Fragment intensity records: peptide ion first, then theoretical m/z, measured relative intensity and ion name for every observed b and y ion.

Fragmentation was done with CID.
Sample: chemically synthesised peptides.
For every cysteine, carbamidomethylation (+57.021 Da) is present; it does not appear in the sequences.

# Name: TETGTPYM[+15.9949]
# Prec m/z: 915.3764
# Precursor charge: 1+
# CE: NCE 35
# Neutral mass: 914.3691
#m/z;I(rel);Ion
329.117;5;y2
426.169;100;y3
527.217;4;y4
584.238;3;y5
685.286;23;y6
750.330;7;b7

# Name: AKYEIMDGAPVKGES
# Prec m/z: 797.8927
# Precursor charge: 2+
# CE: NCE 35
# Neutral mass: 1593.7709
#m/z;I(rel);Ion
363.203;3;b3
420.209;17;y4
492.245;5;b4
519.277;2;y5
538.758;1;b10^2+
588.292;5;b11^2+
605.329;12;b5
616.330;47;y6
652.339;6;b12^2+
680.850;10;b13^2+
687.367;6;y7
698.327;2;y13^2+
736.370;22;b6
744.389;41;y8
745.371;100;b14^2+
762.374;7;y14^2+
851.397;37;b7
859.416;20;y9
908.418;4;b8
979.455;53;b9
990.456;28;y10
1076.508;1;b10
1103.540;13;y11
1175.577;29;b11
1232.583;9;y12
1303.672;5;b12
1360.693;1;b13
1395.646;19;y13

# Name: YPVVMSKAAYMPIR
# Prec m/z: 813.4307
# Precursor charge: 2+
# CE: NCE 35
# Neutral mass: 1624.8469
#m/z;I(rel);Ion
261.123;7;b2
288.203;1;y2
360.192;13;b3
385.256;21;y3
438.736;2;b8^2+
459.260;16;b4
474.255;2;b9^2+
475.268;2;y8^2+
516.296;25;y4
518.784;6;y9^2+
555.786;2;b10^2+
584.304;7;y10^2+
590.301;15;b5
621.307;4;b11^2+
633.839;26;y11^2+
669.833;2;b12^2+
677.333;11;b6
679.360;44;y5
683.373;19;y12^2+
726.375;6;b13^2+
731.899;45;y13^2+
750.397;64;y6
805.428;66;b7
821.434;100;y7
876.465;20;b8
947.502;21;b9
949.529;39;y8
1036.561;86;y9
1110.565;19;b10
1167.601;89;y10
1241.606;22;b11
1266.670;44;y11
1365.738;20;y12
1451.743;9;b13
1462.791;2;y13

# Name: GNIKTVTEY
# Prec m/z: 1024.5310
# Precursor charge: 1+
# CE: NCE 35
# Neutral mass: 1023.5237
#m/z;I(rel);Ion
412.171;4;y3
413.251;12;b4
514.298;19;b5
612.288;3;y5
613.367;48;b6
714.414;29;b7
740.383;18;y6
843.457;100;b8
853.467;11;y7

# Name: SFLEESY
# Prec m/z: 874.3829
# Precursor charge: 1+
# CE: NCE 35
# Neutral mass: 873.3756
#m/z;I(rel);Ion
269.113;2;y2
348.192;8;b3
398.156;6;y3
477.234;24;b4
527.198;10;y4
606.277;66;b5
640.282;25;y5
693.309;100;b6

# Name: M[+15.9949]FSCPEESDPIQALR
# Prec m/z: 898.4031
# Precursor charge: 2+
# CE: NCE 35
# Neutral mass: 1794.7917
#m/z;I(rel);Ion
288.203;2;y2
295.111;9;b2
359.240;6;y3
382.143;3;b3
487.299;11;y4
542.174;12;b4
600.383;2;y5
627.820;11;y11^2+
697.436;71;y6
707.835;11;y12^2+
751.351;6;y13^2+
768.269;5;b6
812.462;18;y7
824.885;2;y14^2+
984.344;4;b8
1028.537;15;y9
1099.371;26;b9
1157.580;3;y10
1254.632;100;y11
1309.508;8;b11
1414.663;20;y12
1437.566;9;b12
1501.695;16;y13
1508.603;4;b13
1621.687;10;b14

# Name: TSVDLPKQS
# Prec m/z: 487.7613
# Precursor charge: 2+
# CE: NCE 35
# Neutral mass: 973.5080
#m/z;I(rel);Ion
189.087;18;b2
234.108;6;y2
288.155;5;b3
362.203;5;y3
371.211;3;b7^2+
393.721;17;y7^2+
403.182;20;b4
435.240;21;b8^2+
437.237;2;y8^2+
459.256;100;y4
516.266;25;b5
572.340;25;y5
613.319;3;b6
687.367;63;y6
741.414;23;b7
786.436;42;y7
869.473;12;b8
873.468;2;y8

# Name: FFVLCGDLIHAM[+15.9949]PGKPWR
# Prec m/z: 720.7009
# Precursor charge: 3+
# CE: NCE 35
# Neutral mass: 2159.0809
#m/z;I(rel);Ion
295.144;22;b2
394.213;18;b3
444.231;2;y7^2+
458.251;4;y3
479.750;5;y8^2+
507.297;5;b4
548.279;6;y9^2+
586.346;4;y4
601.805;2;b10^2+
604.821;4;y10^2+
637.324;2;b11^2+
643.367;2;y5
661.364;6;y11^2+
667.327;8;b5
740.420;4;y6
747.388;43;y13^2+
827.403;95;y14^2+
839.376;2;b7
851.926;5;b15^2+
883.945;100;y15^2+
887.456;2;y7
900.452;1;b16^2+
933.479;82;y16^2+
952.460;2;b8
958.493;5;y8
993.492;1;b17^2+
1007.013;4;y17^2+
1065.544;1;b9
1095.552;1;y9

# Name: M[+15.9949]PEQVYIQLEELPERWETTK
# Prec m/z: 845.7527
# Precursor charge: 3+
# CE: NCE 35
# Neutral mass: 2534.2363
#m/z;I(rel);Ion
349.208;2;y3
374.138;4;b3
410.719;2;y6^2+
502.197;4;b4
523.767;5;y8^2+
580.309;10;y9^2+
601.265;6;b5
644.830;4;y10^2+
709.352;6;y11^2+
764.328;4;b6
765.894;6;y12^2+
820.431;2;y6
829.923;19;y13^2+
877.412;3;b7
886.465;25;y14^2+
967.997;100;y15^2+
1005.471;2;b8
1017.531;37;y16^2+
1029.504;2;b16^2+
1046.526;10;y8
1081.560;71;y17^2+
1094.025;2;b17^2+
1118.555;2;b9
1144.549;1;b18^2+
1146.081;32;y18^2+
1159.611;2;y9
1195.073;14;b19^2+
1288.653;2;y10
1376.640;1;b11

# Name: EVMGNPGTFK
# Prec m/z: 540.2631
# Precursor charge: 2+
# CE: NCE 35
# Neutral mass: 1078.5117
#m/z;I(rel);Ion
229.118;8;b2
294.181;6;y2
360.159;3;b3
395.229;4;y3
417.180;6;b4
426.208;73;y8^2+
452.250;3;y4
475.742;4;y9^2+
531.223;100;b5
549.303;100;y5
663.346;13;y6
720.367;47;y7
851.408;32;y8
933.413;6;b9
950.476;3;y9

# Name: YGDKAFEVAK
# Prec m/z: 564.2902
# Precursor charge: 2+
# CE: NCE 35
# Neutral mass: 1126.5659
#m/z;I(rel);Ion
218.150;23;y2
221.092;7;b2
297.168;2;y5^2+
317.218;28;y3
336.119;19;b3
396.734;16;y7^2+
406.185;4;b7^2+
446.261;21;y4
454.248;29;y8^2+
455.719;6;b8^2+
464.214;29;b4
482.759;62;y9^2+
491.237;3;b9^2+
535.251;20;b5
593.329;45;y5
664.366;100;y6
682.320;12;b6
792.461;26;y7
811.362;36;b7
907.488;10;y8
910.430;35;b8
964.510;12;y9
981.468;48;b9

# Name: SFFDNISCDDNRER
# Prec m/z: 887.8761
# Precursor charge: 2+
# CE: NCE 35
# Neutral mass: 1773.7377
#m/z;I(rel);Ion
304.162;2;y2
382.176;2;b3
497.203;4;b4
526.215;3;y8^2+
574.306;27;y4
582.757;5;y9^2+
611.246;3;b5
639.778;100;y10^2+
689.333;18;y5
697.292;6;y11^2+
724.330;8;b6
770.826;5;y12^2+
804.359;2;y6
811.362;2;b7
844.360;4;y13^2+
1051.422;4;y8
1086.420;5;b9
1201.447;6;b10
1471.591;2;b12
1600.633;8;b13